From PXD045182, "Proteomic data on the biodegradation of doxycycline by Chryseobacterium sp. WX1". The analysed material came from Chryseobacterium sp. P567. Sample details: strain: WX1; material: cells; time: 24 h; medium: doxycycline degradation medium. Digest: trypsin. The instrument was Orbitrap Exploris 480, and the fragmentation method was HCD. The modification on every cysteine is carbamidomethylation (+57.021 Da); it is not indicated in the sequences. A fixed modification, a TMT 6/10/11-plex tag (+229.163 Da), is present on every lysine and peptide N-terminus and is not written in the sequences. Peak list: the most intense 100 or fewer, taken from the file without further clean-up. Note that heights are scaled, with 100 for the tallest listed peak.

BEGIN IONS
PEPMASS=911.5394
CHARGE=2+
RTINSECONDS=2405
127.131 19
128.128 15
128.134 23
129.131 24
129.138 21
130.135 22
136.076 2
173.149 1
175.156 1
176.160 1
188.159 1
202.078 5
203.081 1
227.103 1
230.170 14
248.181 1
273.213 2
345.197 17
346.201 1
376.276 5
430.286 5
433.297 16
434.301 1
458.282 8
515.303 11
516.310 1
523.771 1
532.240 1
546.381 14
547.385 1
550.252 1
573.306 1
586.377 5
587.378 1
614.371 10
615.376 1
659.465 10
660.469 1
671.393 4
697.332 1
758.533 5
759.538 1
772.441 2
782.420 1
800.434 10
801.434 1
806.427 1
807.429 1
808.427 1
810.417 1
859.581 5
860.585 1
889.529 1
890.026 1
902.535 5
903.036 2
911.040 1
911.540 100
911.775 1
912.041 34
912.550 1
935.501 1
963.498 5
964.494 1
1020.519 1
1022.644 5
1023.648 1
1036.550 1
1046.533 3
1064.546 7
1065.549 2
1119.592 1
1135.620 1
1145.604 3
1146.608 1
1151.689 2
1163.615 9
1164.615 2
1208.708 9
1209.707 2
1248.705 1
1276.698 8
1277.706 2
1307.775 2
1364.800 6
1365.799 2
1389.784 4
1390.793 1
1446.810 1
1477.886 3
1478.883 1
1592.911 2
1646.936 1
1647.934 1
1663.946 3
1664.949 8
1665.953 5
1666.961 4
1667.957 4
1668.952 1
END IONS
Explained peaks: 376.276 is y1, 433.297 is y2, 546.381 is y3, 659.465 is y4, 758.533 is y5, 859.581 is y6, 1022.644 is y7, 1151.689 is y8, 1208.708 is y9, 1307.775 is y10, 1364.800 is y11, 1477.886 is y12, 345.197 is b1, 458.282 is b2, 515.303 is b3, 614.371 is b4, 671.393 is b5, 800.434 is b6, 963.498 is b7, 1064.546 is b8, 1163.615 is b9, 1276.698 is b10, 1389.784 is b11, 1446.810 is b12, 782.420 is b6-H2O, 1046.533 is b8-H2O, 1145.604 is b9-H2O, 586.377 is a4, 772.441 is a6, 935.501 is a7, 1036.550 is a8, 1135.620 is a9, 1248.705 is a10, 902.535 is precursor-H2O²⁺, 911.540 is precursor²⁺, 136.076 is imm Y, 230.170 is intact tag, 127.131 is tag reporter, 128.128 is tag reporter, 128.134 is tag reporter, 129.131 is tag reporter, 129.138 is tag reporter, 130.135 is tag reporter, 346.201 is b1 13C, 434.301 is y2 13C, 516.310 is b3 13C, 547.385 is y3 13C, 587.378 is a4 13C, 615.376 is b4 13C, 660.469 is y4 13C, 759.538 is y5 13C, 801.434 is b6 13C, 860.585 is y6 13C, 903.036 is precursor-H2O²⁺ 13C, 912.041 is precursor²⁺ 13C, 912.550 is precursor²⁺ 13C2, 964.494 is b7 13C, 1023.648 is y7 13C, 1065.549 is b8 13C, 1146.608 is b9-H2O 13C, 1164.615 is b9 13C, 1209.707 is y9 13C, 1277.706 is b10 13C, 1365.799 is y11 13C, 1390.793 is b11 13C, 1478.883 is y12 13C
Potential peptides:
#1 DIGVGEYTVILGK, firm, 99%
Formula: C78[13C]8H142N16[15N]2O24; Calculated mass: 1821.0653 Da; Precursor mass error: -0.6 ppm; Matched intensity: 89%; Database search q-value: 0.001; Protein match: Gliding motility-associated C-terminal domain-containing protein (EU348_01685, A0A411DHS2); Protein positions: 754-766; Precursor neutral mass: 1821.064 Da